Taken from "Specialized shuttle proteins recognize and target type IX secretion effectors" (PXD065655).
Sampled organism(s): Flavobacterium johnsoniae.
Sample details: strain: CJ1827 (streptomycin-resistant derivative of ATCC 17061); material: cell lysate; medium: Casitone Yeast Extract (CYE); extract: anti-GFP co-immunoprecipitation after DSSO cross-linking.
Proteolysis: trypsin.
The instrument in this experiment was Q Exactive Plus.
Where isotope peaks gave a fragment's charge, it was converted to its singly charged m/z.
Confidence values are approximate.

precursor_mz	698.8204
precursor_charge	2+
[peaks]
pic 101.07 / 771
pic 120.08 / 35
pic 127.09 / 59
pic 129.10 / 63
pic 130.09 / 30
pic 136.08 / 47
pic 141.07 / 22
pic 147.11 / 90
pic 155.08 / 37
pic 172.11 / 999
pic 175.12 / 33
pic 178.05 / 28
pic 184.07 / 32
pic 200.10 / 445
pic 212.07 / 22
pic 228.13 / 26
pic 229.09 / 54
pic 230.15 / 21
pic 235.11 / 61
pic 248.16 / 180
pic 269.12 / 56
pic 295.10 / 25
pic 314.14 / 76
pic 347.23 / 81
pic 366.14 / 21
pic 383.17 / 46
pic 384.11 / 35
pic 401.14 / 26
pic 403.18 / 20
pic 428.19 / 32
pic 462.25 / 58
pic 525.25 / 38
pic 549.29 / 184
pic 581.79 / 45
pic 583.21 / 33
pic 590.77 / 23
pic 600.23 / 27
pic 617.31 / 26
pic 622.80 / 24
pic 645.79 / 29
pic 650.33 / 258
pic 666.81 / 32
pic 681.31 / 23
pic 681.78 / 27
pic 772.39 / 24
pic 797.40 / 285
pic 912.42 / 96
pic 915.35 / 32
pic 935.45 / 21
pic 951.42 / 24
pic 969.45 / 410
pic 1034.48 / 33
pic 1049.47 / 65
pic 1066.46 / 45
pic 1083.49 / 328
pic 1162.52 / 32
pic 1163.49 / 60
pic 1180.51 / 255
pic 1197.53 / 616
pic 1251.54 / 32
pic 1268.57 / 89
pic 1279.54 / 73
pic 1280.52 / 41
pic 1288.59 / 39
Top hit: (+57.02)-AANNGDFTSDVTK
How sure: 80%
Precursor neutral mass: 1395.626 Da
Annotation: a1 = 101.07, immonium F = 120.08, y1-H2O = 129.10, y1-NH3 = 130.09, y1 = 147.11, a2 = 172.11, b2 = 200.10, int. NN = 229.09, y2-H2O = 230.15, y2 = 248.16, b3 = 314.14, y3 = 347.23, int. NNGD = 401.14, int. TSDV = 403.18, b4 = 428.19, y4 = 462.25, y5 = 549.29, b6-NH3 = 583.21, b6 = 600.23, y6 = 650.33, y7 = 797.40, y8 = 912.42, y9 = 969.45, y10-NH3 = 1066.46, y10 = 1083.49, y11-NH3 = 1180.51, y11 = 1197.53, y12-NH3 = 1251.54, y12 = 1268.57